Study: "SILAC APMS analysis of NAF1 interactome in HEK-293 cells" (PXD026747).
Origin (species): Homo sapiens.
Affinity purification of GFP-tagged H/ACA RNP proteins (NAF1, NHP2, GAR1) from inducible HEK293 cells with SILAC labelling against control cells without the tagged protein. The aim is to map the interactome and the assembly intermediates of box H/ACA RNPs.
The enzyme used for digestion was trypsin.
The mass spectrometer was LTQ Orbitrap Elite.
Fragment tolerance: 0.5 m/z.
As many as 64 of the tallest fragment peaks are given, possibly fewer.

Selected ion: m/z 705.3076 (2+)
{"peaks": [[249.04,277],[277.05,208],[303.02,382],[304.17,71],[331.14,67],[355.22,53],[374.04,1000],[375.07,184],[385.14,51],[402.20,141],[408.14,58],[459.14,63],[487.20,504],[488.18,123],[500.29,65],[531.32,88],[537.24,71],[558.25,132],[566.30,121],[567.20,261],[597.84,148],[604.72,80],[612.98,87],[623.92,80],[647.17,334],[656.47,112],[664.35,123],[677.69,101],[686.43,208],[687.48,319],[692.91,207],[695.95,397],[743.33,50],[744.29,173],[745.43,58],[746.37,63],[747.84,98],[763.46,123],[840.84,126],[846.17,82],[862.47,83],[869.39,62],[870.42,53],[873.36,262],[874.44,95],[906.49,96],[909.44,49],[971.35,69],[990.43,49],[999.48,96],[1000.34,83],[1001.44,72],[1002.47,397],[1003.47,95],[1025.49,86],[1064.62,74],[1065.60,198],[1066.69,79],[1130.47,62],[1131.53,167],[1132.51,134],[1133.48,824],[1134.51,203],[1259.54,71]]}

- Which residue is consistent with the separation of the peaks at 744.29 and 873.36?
  A residue mass of 129.04, that of glutamate (E), matches the observed gap of 129.07.

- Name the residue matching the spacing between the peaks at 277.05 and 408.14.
  Between the peaks lies a gap of 131.09, matching methionine (M), for which the residue mass is 131.04.

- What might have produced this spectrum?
  YLMEEDEDAYK[Label:2H(4)], 0.99

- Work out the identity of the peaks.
  249.04 = a2 | 277.05 = b2 | 385.14 = y3 | 408.14 = b3 | 500.29 = y4 | 537.24 = b4 | 558.25 = y9-H2O^2+ | 567.20 = y9^2+ | 623.92 = y10^2+ | 695.95 = precursor-H2O^2+ | 744.29 = y6 | 745.43 = y6 M+1 | 873.36 = y7 | 874.44 = y7 M+1 | 1002.47 = y8 | 1003.47 = y8 M+1 | 1025.49 = b8 | 1133.48 = y9 | 1134.51 = y9 M+1 | 1259.54 = b10